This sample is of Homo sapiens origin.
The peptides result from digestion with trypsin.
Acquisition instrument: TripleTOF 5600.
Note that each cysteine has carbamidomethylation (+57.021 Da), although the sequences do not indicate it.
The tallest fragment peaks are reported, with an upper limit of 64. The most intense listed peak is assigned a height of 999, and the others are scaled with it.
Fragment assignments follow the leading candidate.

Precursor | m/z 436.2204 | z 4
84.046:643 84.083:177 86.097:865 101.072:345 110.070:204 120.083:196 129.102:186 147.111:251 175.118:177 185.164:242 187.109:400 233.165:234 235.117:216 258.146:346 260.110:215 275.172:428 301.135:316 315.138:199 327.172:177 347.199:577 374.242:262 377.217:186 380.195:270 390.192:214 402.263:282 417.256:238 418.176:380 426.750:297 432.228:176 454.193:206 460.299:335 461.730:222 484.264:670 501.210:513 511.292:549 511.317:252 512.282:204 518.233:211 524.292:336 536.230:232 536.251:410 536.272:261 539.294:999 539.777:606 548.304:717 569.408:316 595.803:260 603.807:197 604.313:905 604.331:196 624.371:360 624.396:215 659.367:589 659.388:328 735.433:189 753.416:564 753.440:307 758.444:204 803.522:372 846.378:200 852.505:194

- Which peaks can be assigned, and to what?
  y1 (147.111); y2 (275.172); y3 (374.242); y4 (511.292); y5 (624.371); y6 (753.416); y6++ (377.217); y7 (852.505); y7++ (426.750); y8++ (484.264); y9++ (548.304); b3 (258.146); b4 (418.176); y1-H2O (129.102); y9-H2O++ (539.294); y9-NH3++ (539.777); y10-NH3++ (603.807); b5-H2O (501.210); internal ELH (380.195); imm(L/I) (86.097); imm(Q) (101.072); imm(H) (110.070)

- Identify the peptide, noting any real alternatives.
  IGSCTQQDVELHVQK, probability 0.99

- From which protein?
  Aspartate--tRNA ligase, cytoplasmic (DARS1, P14868), residues 127 to 141.

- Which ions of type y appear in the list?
  y1, y2, y3, y4, y5, y6, y7, y8 and y9.

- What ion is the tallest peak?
  m/z 539.294 is due to y9-H2O++, that is, the last 9 residues (QDVELHVQK), charge 2+ after loss of water.